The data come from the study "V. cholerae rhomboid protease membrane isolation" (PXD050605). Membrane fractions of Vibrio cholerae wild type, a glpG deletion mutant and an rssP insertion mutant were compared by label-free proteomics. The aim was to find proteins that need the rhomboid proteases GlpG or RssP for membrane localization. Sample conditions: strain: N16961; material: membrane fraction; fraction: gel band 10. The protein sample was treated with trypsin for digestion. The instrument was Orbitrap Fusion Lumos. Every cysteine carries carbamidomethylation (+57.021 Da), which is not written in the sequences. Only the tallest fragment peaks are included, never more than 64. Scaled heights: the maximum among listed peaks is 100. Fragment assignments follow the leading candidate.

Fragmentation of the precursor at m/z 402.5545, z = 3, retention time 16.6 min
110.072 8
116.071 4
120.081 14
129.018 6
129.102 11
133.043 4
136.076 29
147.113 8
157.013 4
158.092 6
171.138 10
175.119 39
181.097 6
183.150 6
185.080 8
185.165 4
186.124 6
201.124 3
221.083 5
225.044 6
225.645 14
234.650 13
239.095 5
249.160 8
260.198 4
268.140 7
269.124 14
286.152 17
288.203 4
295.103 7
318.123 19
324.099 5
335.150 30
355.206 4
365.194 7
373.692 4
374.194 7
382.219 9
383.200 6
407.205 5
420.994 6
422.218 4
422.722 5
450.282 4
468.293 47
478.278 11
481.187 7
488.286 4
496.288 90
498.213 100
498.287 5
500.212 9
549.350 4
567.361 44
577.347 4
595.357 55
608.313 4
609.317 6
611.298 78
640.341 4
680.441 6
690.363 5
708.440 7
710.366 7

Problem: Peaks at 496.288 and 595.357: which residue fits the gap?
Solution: The peaks are 99.069 apart, matching valine (V) with residue mass 99.068.

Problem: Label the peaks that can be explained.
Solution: 133.043 -> imm C(cam), 136.076 -> imm Y, 158.092 -> y1-NH3, 175.119 -> y1, 268.140 -> b2-H2O, 269.124 -> b2-NH3, 286.152 -> b2, 318.123 -> y2-NH3, 324.099 -> int. YC, 335.150 -> y2, 355.206 -> a3, 365.194 -> b3-H2O, 383.200 -> b3, 468.293 -> a4, 478.278 -> b4-H2O, 481.187 -> y3-NH3, 496.288 -> b4, 498.213 -> y3, 567.361 -> a5, 577.347 -> b5-H2O, 595.357 -> b5, 611.298 -> y4, 680.441 -> a6, 708.440 -> b6, 710.366 -> y5

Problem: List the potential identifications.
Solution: ERPIVLYCR (prob. 0.99)

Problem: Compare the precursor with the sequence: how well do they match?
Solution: The m/z should be 402.5535 in theory, so the error is +2.5 ppm.

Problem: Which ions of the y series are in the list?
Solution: y1, y2, y3, y4 and y5.

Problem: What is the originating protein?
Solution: Phage shock protein E (VC_A0100, Q9KN65), residues 80 to 88.